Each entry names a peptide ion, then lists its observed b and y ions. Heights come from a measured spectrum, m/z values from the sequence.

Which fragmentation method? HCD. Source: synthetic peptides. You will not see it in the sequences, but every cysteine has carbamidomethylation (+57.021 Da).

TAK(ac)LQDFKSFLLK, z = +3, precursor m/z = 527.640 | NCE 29
1) 704.914[1000] "y11 2+"
2) 619.861[470] "y10 2+"
3) 740.432[370] "y12 2+"
4) 441.776[240] "y7 2+"
5) 173.092[170] "b2"
6) 343.198[130] "b3"
7) 563.319[120] "y9 2+"
8) 607.381[120] "y5"
9) 147.113[100] "y1"
10) 997.572[90] "y8"
11) 1125.630[80] "y9"
12) 260.197[60] "y2"
13) 735.476[50] "y6"
14) 499.289[40] "y8 2+"
15) 882.545[40] "y7"
16) 456.282[30] "b4"
17) 699.367[30] "b6"
18) 1238.714[30] "y10"
19) 368.242[20] "y6 2+"
20) 373.281[20] "y3"
21) 520.349[20] "y4"

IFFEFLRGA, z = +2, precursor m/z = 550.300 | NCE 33
1) 839.441[1000] "y7"
2) 692.373[310] "y6"
3) 986.509[280] "y8"
4) 563.330[260] "y5"
5) 261.160[210] "b2"
6) 416.262[60] "y4"
7) 303.178[30] "y3"
8) 408.228[20] "b3"
9) 420.224[10] "y7 2+"
10) 537.271[10] "b4"

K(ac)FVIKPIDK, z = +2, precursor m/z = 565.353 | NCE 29
1) 812.524[1000] "y7"
2) 472.277[820] "y4"
3) 417.250[730] "b3"
4) 318.181[690] "b2"
5) 713.456[600] "y6"
6) 600.372[410] "y5"
7) 262.140[370] "y2"
8) 147.113[320] "y1"
9) 959.592[270] "y8"
10) 983.592[250] "b8"
11) 530.334[180] "b4"
12) 868.565[170] "b7"
13) 480.300[80] "y8 2+"
14) 492.300[80] "b8 2+"
15) 406.766[40] "y7 2+"
16) 658.429[40] "b5"
17) 375.224[20] "y3"
18) 434.786[20] "b7 2+"
19) 755.481[20] "b6"

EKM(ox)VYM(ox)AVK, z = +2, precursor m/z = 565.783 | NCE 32
1) 147.113[1000] "y1"
2) 627.317[981] "y5"
3) 873.421[865] "y7"
4) 726.385[789] "y6"
5) 501.262[500] "y8 2+"
6) 246.181[308] "y2"
7) 464.254[308] "y4"
8) 317.218[289] "y3"
9) 258.145[212] "b2"
10) 405.180[135] "b3"
11) 885.384[96] "b7"
12) 504.249[77] "b4"
13) 984.453[58] "b8"
14) 437.214[38] "y7 2+"
15) 443.196[38] "b7 2+"

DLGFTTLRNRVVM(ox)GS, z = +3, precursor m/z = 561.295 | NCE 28
1) 727.383[1000] "y13 2+"
2) 229.118[110] "b2"
3) 625.338[110] "y11 2+"
4) 698.872[90] "y12 2+"
5) 286.140[40] "b3"
6) 574.814[20] "y10 2+"
7) 788.917[20] "b14 2+"
8) 686.888[10] "b12 2+"
9) 760.406[10] "b13 2+"

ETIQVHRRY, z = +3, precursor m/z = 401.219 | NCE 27
1) 429.738[1000] "y6 2+"
2) 486.280[580] "y7 2+"
3) 365.709[370] "y5 2+"
4) 316.175[140] "y4 2+"
5) 536.804[140] "y8 2+"
6) 247.645[30] "y3 2+"
7) 510.789[20] "b8 2+"

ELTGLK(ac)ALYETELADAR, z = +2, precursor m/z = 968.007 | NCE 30
1) 1251.622[1000] "y11"
2) 1067.500[860] "y9"
3) 1180.584[570] "y10"
4) 1421.727[530] "y12"
5) 904.437[380] "y8"
6) 775.394[260] "y7"
7) 246.156[210] "y2"
8) 1591.833[150] "y14"
9) 755.430[120] "b7"
10) 361.183[110] "y3"
11) 432.220[110] "y4"
12) 401.203[100] "b4"
13) 545.304[90] "y5"
14) 175.119[50] "y1"
15) 243.134[40] "b2"
16) 514.287[40] "b5"
17) 674.347[40] "y6"
18) 684.393[40] "b6"
19) 711.367[40] "y12 2+"
20) 868.514[30] "b8"

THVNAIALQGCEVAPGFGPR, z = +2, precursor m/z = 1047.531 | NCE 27
1) 1458.716[1000] "y14"
2) 630.336[930] "y6"
3) 1146.536[860] "y11"
4) 636.346[740] "b6"
5) 239.114[630] "b2"
6) 338.182[580] "b3"
7) 523.262[580] "b5"
8) 1274.595[550] "y12"
9) 1387.679[540] "y13"
10) 707.383[510] "b7"
11) 1464.726[420] "b14"
12) 820.468[410] "b8"
13) 948.526[400] "b9"
14) 701.373[390] "y7"
15) 1571.800[360] "y15"
16) 1756.880[330] "y17"
17) 452.225[200] "b4"
18) 1855.948[190] "y18"
19) 1393.689[180] "b13"
20) 329.193[160] "y3"
21) 800.441[140] "y8"
22) 1642.837[140] "y16"
23) 1089.515[120] "y10"
24) 1005.548[90] "b10"
25) 1294.621[90] "b12"
26) 997.007[80] "y19 2+"
27) 929.484[70] "y9"
28) 533.283[50] "y5"
29) 1165.578[40] "b11"
30) 272.172[30] "y2"
31) 928.478[30] "y18 2+"
32) 1822.891[20] "b18"

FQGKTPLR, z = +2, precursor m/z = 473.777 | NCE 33
1) 671.420[1000] "y6"
2) 486.303[230] "y4"
3) 385.256[190] "y3"
4) 276.134[150] "b2"
5) 175.119[100] "y1"
6) 614.398[90] "y5"
7) 799.478[80] "y7"
8) 400.243[70] "y7 2+"
9) 336.214[30] "y6 2+"
10) 333.156[20] "b3"
11) 562.298[20] "b5"

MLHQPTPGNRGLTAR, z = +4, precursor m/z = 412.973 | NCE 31
1) 471.267[1000] "y9 2+"
2) 422.741[90] "y8 2+"
3) 570.318[80] "y11 2+"
4) 510.249[60] "b4"
5) 175.119[50] "y1"
6) 314.514[50] "y9 3+"
7) 382.191[50] "b3"
8) 634.347[30] "y12 2+"
9) 517.309[20] "y5"
10) 521.791[20] "y10 2+"

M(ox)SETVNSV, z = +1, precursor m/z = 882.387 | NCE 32
1) 235.075[1000] "b2"
2) 364.117[979] "b3"
3) 465.165[938] "b4"
4) 564.233[229] "b5"
5) 319.161[146] "y3"
6) 678.276[83] "b6"
7) 765.308[62] "b7"
8) 205.118[42] "y2"
9) 418.230[42] "y4"

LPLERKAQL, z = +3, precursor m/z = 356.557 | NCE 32
1) 857.520[1000] "y7"
2) 744.436[990] "y6"
3) 477.790[670] "y8 2+"
4) 429.264[320] "y7 2+"
5) 211.144[280] "b2"
6) 132.102[270] "y1"
7) 615.394[260] "y5"
8) 372.722[220] "y6 2+"
9) 308.200[150] "y5 2+"
10) 260.160[130] "y2"

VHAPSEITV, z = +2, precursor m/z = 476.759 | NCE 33
1) 308.172[1000] "b3"
2) 219.134[990] "y2"
3) 621.299[930] "b6"
4) 237.135[510] "b2"
5) 734.383[440] "b7"
6) 118.086[350] "y1"
7) 427.224[150] "y8 2+"
8) 418.219[100] "b8 2+"
9) 492.257[60] "b5"
10) 110.071[40] "immonium H"
11) 835.431[40] "b8"
12) 311.153[30] "b6 2+"
13) 716.383[30] "y7"